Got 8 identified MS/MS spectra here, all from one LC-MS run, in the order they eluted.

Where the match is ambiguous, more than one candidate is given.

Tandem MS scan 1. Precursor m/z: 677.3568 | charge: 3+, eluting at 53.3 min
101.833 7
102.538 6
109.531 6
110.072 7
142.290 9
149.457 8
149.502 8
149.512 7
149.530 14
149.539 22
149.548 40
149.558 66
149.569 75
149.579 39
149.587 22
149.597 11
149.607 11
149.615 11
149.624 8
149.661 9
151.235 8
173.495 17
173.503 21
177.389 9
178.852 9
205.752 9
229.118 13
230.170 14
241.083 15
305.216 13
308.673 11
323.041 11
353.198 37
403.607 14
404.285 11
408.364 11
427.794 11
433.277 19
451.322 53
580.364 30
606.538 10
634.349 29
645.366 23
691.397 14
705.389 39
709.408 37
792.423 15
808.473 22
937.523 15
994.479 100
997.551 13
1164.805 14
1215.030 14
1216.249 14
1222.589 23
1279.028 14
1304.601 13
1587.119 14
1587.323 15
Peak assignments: 994.479 (b7) | 451.322 (y1) | 705.389 (b4) | 709.408 (y3) | 580.364 (y2) | 634.349 (b3) | 1222.589 (b9) | 808.473 (y4) | 433.277 (b1) | 792.423 (b5) | 937.523 (y5) | 691.397 (y3-H2O) | 305.216 (tag ion)
Peptide: [TMTpro]-QSNASSDVEVEEK[TMTpro], very strong
Mods: a TMTpro tag on the N-terminus and a TMTpro tag on K13
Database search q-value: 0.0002
Order taken from the database: S2-N3, S6-D7

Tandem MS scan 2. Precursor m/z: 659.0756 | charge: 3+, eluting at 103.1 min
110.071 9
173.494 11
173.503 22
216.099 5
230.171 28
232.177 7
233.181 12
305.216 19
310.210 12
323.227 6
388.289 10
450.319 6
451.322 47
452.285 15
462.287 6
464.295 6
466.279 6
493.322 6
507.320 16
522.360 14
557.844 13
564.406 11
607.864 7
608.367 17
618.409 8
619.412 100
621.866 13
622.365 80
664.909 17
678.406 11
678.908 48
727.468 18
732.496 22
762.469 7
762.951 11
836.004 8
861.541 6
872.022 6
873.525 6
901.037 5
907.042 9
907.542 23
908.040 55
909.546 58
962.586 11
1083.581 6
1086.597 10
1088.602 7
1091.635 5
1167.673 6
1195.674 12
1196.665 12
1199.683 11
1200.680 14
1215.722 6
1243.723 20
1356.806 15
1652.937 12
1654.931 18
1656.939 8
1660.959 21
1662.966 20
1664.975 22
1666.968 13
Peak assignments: 619.412 (y3) | 622.365 (b5 2+) | 678.908 (b6 2+) | 451.322 (y1) | 732.496 (y4) | 1243.723 (b5) | 305.216 (tag ion) | 507.320 (b3 2+) | 1356.806 (b6) | 452.285 (b1) | 522.360 (y2) | 557.844 (b4 2+) | 310.210 (y3 2+) | 962.586 (y6) | 762.951 (b8 2+) | 762.469 (y8 2+) | 861.541 (y5) | 1215.722 (a5) | 1091.635 (y7)
Peptide: [TMTpro]-FK[TMTpro]ETELPAK[TMTpro], very strong
Mods: a TMTpro tag on the N-terminus, a TMTpro tag on K2 and a TMTpro tag on K9
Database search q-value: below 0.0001
Order taken from the database: none

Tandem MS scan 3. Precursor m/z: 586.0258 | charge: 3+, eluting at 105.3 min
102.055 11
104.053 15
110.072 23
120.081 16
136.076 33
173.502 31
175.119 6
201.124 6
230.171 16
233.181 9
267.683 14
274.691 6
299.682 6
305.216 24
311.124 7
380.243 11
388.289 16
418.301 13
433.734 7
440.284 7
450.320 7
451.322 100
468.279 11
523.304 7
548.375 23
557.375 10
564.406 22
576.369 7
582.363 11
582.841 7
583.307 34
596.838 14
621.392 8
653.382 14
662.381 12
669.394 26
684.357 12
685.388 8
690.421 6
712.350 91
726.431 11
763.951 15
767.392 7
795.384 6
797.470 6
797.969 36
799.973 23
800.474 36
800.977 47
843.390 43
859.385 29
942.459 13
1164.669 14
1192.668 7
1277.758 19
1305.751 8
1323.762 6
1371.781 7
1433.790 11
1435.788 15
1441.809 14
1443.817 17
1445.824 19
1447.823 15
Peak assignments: 451.322 (y1) | 305.216 (tag ion) | 564.406 (y2) | 1277.758 (a9) | 120.081 (F immonium) | 1164.669 (y8-H2O) | 653.382 (b9 2+) | 596.838 (b8 2+) | 418.301 (b1) | 102.055 (E immonium) | 557.375 (b2-NH3) | 1305.751 (b9) | 1192.668 (b8) | 523.304 (b7 2+)
Peptide: [TMTpro]-LRPSEASFLK[TMTpro], strong
Mods: a TMTpro tag on the N-terminus and a TMTpro tag on K10
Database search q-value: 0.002
Order taken from the database: R2-S7

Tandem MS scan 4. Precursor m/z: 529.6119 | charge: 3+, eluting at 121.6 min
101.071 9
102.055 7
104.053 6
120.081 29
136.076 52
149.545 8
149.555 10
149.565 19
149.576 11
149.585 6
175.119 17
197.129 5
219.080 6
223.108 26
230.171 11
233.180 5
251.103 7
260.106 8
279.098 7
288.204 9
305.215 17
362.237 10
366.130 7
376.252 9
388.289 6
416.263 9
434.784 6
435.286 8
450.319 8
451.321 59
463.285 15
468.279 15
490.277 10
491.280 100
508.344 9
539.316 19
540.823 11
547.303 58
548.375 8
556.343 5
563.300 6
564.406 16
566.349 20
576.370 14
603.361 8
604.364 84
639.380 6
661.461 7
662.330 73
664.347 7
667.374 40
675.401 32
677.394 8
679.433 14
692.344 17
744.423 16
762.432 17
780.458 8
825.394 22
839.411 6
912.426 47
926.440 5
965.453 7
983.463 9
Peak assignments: 491.280 (b2) | 604.364 (b3) | 662.330 (y5) | 547.303 (y4) | 136.076 (Y immonium) | 912.426 (y7) | 675.401 (b4) | 223.108 (SY-CO internal) | 825.394 (y6) | 175.119 (y1) | 305.215 (tag ion) | 762.432 (b5) | 744.423 (b5-H2O) | 463.285 (a2) | 576.370 (a3) | 362.237 (b1) | 288.204 (y2) | 983.463 (y8) | 101.071 (Q immonium) | 416.263 (y3) | 260.106 (MQ internal) | 251.103 (SY internal) | 965.453 (y8-H2O) | 366.130 (SYD internal) | 102.055 (E immonium) | 279.098 (YD internal) | 104.053 (M immonium)
Peptide: [TMTpro]-GELASYDMQLR, very strong
Mods: a TMTpro tag on the N-terminus
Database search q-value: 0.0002
Order taken from the database: none

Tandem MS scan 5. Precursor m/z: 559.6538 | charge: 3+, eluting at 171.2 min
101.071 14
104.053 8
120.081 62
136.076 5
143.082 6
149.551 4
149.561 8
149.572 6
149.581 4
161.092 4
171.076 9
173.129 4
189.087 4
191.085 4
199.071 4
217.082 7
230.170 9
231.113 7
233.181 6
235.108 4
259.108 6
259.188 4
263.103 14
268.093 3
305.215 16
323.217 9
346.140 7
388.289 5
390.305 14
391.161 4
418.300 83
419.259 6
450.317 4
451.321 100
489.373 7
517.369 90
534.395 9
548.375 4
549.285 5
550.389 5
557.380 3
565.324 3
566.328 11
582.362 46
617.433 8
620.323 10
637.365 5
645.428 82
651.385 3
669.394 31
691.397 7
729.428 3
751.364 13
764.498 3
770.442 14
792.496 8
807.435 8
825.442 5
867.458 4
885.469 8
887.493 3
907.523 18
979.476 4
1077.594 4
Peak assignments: 451.321 (y1) | 517.369 (b2) | 418.300 (b1) | 645.428 (b3) | 120.081 (F immonium) | 582.362 (y2) | 669.394 (y3) | 907.523 (b5) | 305.215 (tag ion) | 390.305 (a1) | 101.071 (Q immonium) | 263.103 (FD internal) | 770.442 (y4) | 171.076 (TS-H2O internal) | 104.053 (M immonium) | 617.433 (a3) | 792.496 (b4) | 885.469 (y5) | 489.373 (a2) | 217.082 (DT internal) | 1077.594 (b7-H2O) | 189.087 (TS internal) | 391.161 (QFD internal) | 867.458 (y5-H2O) | 235.108 (FD-CO internal) | 161.092 (TS-CO internal) | 199.071 (DT-H2O internal) | 764.498 (a4) | 651.385 (y3-H2O)
Peptide: [TMTpro]-LVQFDTSMK[TMTpro], very strong
Mods: a TMTpro tag on the N-terminus and a TMTpro tag on K9
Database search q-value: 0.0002
Order taken from the database: none

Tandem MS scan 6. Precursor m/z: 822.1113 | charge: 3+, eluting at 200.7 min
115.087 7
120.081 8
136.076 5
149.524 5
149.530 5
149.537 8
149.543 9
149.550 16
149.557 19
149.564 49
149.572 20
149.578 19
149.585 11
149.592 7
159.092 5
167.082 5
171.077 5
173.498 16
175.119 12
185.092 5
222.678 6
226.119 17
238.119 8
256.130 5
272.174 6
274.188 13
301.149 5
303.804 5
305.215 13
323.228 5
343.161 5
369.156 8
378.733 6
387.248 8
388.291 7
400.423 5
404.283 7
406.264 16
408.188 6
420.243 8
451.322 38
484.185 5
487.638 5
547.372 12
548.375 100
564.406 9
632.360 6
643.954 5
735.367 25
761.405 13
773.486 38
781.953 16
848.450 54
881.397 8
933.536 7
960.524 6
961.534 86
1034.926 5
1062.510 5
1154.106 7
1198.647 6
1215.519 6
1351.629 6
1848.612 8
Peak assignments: 548.375 (y2) | 961.534 (b5) | 848.450 (b4) | 773.486 (y4) | 451.322 (y1) | 735.367 (b3) | 226.119 (PQ internal) | 305.215 (tag ion) | 238.119 (PSA-H2O internal) | 420.243 (b1) | 387.248 (y4 2+) | 933.536 (a5) | 378.733 (y4-NH3 2+) | 1198.647 (b8-H2O) | 159.092 (W immonium) | 343.161 (PSAS internal) | 185.092 (PS internal) | 256.130 (PSA internal) | 167.082 (PS-H2O internal)
Peptide: [TMTpro]-DWELLPSASTSAEPQPK[TMTpro], strong
Mods: a TMTpro tag on the N-terminus and a TMTpro tag on K17
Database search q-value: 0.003
Order taken from the database: W2-E3, P6-E13, P14-Q15

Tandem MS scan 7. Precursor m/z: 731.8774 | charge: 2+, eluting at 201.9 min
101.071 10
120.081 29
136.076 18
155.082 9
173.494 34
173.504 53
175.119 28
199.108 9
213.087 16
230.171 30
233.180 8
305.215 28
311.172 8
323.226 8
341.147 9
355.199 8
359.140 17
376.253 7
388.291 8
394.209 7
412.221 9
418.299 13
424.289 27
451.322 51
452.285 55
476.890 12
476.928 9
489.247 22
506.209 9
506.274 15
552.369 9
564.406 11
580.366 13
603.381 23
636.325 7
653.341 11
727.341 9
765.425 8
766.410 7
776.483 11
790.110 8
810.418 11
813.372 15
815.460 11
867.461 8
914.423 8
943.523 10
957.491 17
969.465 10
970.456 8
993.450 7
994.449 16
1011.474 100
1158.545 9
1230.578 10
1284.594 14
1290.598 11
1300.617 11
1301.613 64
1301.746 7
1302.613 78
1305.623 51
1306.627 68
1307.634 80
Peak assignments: 1011.474 (y8) | 452.285 (b1) | 120.081 (F immonium) | 305.215 (tag ion) | 175.119 (y1) | 424.289 (a1) | 489.247 (y4-NH3) | 957.491 (b5) | 359.140 (PTC[Carbamidomethyl] internal) | 994.449 (y8-NH3) | 506.274 (y4) | 813.372 (y6) | 810.418 (b4) | 653.341 (y5) | 506.209 (PTC[Carbamidomethyl]F internal) | 914.423 (y7) | 636.325 (y5-NH3)
Peptide: [TMTpro]-FPTC[Carbamidomethyl]FPSFR, very strong
Mods: a TMTpro tag on the N-terminus and carbamidomethylation on C4
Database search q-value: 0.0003
Order taken from the database: P6-F8

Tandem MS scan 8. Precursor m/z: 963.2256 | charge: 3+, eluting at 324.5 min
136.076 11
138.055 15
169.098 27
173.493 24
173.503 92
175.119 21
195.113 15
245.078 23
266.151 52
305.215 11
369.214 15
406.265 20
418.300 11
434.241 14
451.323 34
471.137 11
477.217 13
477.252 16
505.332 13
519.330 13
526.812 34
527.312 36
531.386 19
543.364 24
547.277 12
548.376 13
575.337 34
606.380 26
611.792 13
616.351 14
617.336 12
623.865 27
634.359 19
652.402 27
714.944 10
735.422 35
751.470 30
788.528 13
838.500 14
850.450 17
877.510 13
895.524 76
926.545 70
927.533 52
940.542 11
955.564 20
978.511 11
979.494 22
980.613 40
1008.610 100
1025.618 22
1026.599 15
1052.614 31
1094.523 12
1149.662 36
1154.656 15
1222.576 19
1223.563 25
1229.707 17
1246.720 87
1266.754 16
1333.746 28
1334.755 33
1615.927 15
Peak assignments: 1008.610 (b7) | 1246.720 (y12) | 895.524 (b6) | 266.151 (PPA internal) | 980.613 (a7) | 527.312 (y10 2+ iso1) | 1149.662 (y11) | 575.337 (y11 2+) | 526.812 (y10 2+) | 1334.755 (y13 iso1) | 1052.614 (y10) | 751.470 (b4) | 1333.746 (y13) | 652.402 (b3) | 623.865 (y12 2+) | 543.364 (y5) | 175.119 (y1) | 955.564 (y9) | 406.265 (b1) | 369.214 (PALS internal) | 434.241 (PPAPA internal) | 838.500 (b5) | 877.510 (b6-H2O) | 505.332 (b2) | 940.542 (y19 2+) | 305.215 (tag ion)
Peptide: [TMTpro]-TVFVSGLPPAPALSPPPPSLDLAALR, very strong
Mods: a TMTpro tag on the N-terminus
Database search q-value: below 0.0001
Order taken from the database: P8-L13, P18-D21, L22-L25

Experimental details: Sample species: Mus musculus. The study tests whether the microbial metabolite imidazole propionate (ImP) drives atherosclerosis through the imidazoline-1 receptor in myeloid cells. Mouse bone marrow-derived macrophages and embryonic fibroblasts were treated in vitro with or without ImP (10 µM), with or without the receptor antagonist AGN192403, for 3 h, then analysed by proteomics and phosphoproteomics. Cleaved with trypsin. Peptides were fragmented with HCD and the spectra were recorded on Orbitrap Fusion.